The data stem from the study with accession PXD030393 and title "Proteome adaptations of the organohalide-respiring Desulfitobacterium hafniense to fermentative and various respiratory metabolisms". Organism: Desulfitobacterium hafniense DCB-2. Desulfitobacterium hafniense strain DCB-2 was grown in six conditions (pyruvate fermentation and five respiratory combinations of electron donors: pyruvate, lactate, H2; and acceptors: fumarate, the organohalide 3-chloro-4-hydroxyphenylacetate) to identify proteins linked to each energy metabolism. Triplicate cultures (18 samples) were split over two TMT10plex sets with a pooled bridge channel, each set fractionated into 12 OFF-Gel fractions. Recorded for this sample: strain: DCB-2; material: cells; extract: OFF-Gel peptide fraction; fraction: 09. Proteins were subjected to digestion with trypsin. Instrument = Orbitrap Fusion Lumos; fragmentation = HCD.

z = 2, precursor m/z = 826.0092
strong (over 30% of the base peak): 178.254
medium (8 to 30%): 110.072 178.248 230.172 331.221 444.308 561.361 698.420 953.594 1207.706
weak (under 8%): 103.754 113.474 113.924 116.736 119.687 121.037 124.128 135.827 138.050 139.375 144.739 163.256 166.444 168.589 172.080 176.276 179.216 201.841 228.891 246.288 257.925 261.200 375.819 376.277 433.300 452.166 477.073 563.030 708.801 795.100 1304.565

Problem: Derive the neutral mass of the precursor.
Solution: 1650.004 Da, the result of (m/z minus 1.00728) times 2.

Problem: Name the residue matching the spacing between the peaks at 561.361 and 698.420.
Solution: Subtraction gives 137.059, which matches the residue mass of histidine (H) (137.059).

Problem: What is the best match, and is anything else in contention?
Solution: (+229.16)-TLPIALDHGAGK(+229.16)
Probability correct: 99%

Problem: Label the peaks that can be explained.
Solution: 110.072 is immonium H, 230.172 is tag ion, 331.221 is b1, 376.277 is y1, 433.300 is y2, 444.308 is b2, 561.361 is y4, 698.420 is y5, 953.594 is b7, 1207.706 is y10

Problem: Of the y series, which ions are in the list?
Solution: y1, y2, y4, y5 and y10.

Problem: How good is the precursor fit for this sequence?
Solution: Computed m/z 826.0008, giving +10.2 ppm error.